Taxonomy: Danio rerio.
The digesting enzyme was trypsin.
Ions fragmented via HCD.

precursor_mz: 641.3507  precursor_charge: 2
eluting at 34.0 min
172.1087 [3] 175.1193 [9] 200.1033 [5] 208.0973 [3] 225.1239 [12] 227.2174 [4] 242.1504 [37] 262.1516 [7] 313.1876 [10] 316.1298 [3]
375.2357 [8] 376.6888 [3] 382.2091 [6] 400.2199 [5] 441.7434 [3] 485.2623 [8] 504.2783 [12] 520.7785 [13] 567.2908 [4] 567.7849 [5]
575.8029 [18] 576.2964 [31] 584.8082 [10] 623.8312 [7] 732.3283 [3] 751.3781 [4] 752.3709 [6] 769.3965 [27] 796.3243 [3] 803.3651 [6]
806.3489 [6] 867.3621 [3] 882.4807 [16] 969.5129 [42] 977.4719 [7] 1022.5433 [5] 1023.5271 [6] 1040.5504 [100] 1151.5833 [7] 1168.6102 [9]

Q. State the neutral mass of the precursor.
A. Evaluating 2 × (m/z − 1.00728) gives 1280.687 Da.

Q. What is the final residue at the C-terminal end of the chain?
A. R, arginine.

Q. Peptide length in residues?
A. Length: 11 residues.

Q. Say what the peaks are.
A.
m/z 172.1087: int QA-CO
m/z 175.1193: y1
m/z 200.1033: int QA
m/z 225.1239: b2-NH3
m/z 242.1504: b2
m/z 262.1516: y2
m/z 313.1876: b3
m/z 375.2357: y3
m/z 376.6888: y6-NH3^2
m/z 382.2091: b4-H2O
m/z 400.2199: b4
m/z 441.7434: y7^2
m/z 485.2623: y8^2
m/z 504.2783: y4
m/z 520.7785: y9^2
m/z 575.8029: y10-H2O^2
m/z 576.2964: y10-NH3^2
m/z 584.8082: y10^2
m/z 752.3709: y6-NH3
m/z 769.3965: y6
m/z 882.4807: y7
m/z 969.5129: y8
m/z 1022.5433: y9-H2O
m/z 1023.5271: y9-NH3
m/z 1040.5504: y9
m/z 1151.5833: y10-NH3
m/z 1168.6102: y10

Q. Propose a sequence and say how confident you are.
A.
  IQASLQHEISR (0.99)

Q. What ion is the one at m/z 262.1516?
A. For m/z 262.1516, the assignment is y2: the last 2 residues (SR), charge 1+.

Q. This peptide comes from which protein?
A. Unconventional myosin-Va isoform X2 (myo5ab, A0A8M3API9), residues 1343 to 1353.